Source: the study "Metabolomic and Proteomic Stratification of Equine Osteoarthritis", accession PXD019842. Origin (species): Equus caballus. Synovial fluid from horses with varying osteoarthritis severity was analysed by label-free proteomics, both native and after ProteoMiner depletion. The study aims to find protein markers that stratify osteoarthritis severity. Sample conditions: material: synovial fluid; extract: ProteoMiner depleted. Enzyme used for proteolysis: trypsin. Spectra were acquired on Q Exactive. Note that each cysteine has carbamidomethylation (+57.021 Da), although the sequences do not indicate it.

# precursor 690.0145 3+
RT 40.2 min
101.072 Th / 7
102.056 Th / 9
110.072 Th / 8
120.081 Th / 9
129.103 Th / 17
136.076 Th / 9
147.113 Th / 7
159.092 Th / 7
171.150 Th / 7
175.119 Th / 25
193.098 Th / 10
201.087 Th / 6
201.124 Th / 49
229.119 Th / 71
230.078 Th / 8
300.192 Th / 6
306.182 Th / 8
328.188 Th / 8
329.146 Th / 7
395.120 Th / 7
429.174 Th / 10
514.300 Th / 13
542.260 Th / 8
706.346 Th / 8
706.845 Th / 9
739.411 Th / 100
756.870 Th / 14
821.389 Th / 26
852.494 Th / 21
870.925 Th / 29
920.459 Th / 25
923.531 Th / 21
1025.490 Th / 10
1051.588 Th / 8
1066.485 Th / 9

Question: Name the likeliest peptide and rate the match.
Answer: VEVVETTQVYTEEETRR
Confidence in the match: firm

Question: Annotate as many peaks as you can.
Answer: 175.119 y1; 542.260 y8^2+; 706.346 y11^2+; 756.870 y12^2+; 821.389 y13^2+; 870.925 y14^2+; 229.119 b2; 328.188 b3; 1066.485 y8-NH3; 201.124 a2; 300.192 a3; 101.072 Q immonium; 102.056 E immonium; 136.076 Y immonium; 706.845 y11^2+ isotope

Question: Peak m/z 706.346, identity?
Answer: At m/z 706.346: y11^2+, corresponding to the last 11 residues (TQVYTEEETRR), charge 2+.

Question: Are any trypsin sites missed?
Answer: 1 altogether: after R16.

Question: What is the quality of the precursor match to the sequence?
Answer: Theory gives m/z 690.0113; the error is then +4.7 ppm.

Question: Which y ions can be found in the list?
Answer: y1, y8, y11, y12, y13 and y14.